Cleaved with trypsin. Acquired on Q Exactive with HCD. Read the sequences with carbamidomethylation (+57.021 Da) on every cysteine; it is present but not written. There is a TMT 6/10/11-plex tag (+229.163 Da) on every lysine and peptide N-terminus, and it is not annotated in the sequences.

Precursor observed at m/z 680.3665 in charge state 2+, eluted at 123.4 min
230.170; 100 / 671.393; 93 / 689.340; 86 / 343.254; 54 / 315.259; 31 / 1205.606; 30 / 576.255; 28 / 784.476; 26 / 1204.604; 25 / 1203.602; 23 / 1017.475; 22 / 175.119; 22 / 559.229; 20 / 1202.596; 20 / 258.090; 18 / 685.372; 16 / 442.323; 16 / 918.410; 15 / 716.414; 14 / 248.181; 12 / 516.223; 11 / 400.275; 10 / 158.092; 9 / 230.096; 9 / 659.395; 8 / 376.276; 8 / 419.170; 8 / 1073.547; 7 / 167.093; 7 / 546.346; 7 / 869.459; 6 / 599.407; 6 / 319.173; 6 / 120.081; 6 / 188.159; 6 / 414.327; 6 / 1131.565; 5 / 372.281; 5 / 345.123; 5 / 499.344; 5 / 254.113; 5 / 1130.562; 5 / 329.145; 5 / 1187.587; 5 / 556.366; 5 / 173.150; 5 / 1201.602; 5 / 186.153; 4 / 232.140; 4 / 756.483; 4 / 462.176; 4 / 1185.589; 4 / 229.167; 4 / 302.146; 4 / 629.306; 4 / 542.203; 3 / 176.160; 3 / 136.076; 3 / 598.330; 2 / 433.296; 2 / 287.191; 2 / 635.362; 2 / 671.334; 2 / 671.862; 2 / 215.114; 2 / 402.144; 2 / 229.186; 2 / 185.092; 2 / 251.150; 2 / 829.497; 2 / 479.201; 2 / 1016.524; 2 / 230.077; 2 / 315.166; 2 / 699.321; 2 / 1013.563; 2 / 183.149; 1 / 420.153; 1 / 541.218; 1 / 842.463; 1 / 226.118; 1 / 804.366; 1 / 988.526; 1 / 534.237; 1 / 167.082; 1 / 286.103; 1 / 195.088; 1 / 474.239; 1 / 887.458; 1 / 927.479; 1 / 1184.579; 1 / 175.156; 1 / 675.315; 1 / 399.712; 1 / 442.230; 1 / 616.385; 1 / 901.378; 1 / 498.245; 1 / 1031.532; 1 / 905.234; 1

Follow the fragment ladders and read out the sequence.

Precursor: m/z 680.3665; charge: 2+; neutral mass: 1358.718 Da.

The y-ion series, read from the C-terminus, with a start of 19.018 (water plus a proton):
y1 175.119: +156.101 = R
y2 232.140: +57.021 = G
y3 319.173: +87.033 = S
y4 479.201: +160.028 = C(+57.02)
y5 576.255: +97.054 = P
y6 689.340: +113.085 = L/I
y7 804.366: +115.026 = D
y? 918.410: +114.044 = tentatively N, or G + G
y? 1017.475: +99.065 = V
Subtract the last y ion from the whole peptide (MH+): 342.25 = L/I with the terminal +229.16

For the b series, read from the N-terminus and start from a proton (1.007):
b1 343.254: +342.247 = L/I with the terminal +229.16
b2 442.323: +99.069 = V
b3 499.344: +57.021 = G
b4 556.366: +57.022 = G
b5 671.393: +115.027 = D
b6 784.476: +113.083 = L/I

The match is LVGGDIPCSGR (calculated mass 1358.718 Da). These steps cannot tell L from I.

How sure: 0.99
Fragment matches: 158.092 = y1-NH3, 175.119 = y1, 215.114 = y2-NH3, 230.077 = internal GGD, 230.096 = internal PC-CO, 230.170 = tag ion, 232.140 = y2, 258.090 = internal PC, 302.146 = y3-NH3, 315.259 = a1, 319.173 = y3, 329.145 = internal VGGD, 343.254 = b1, 345.123 = internal PCS, 402.144 = internal PCSG, 414.327 = a2, 442.323 = b2, 462.176 = y4-NH3, 479.201 = y4, 499.344 = b3, 556.366 = b4, 559.229 = y5-NH3, 576.255 = y5, 671.334 = y6-H2O, 671.393 = b5, 689.340 = y6, 756.483 = a6, 784.476 = b6, 804.366 = y7, 901.378 = y9-NH3, 918.410 = y9, 1017.475 = y10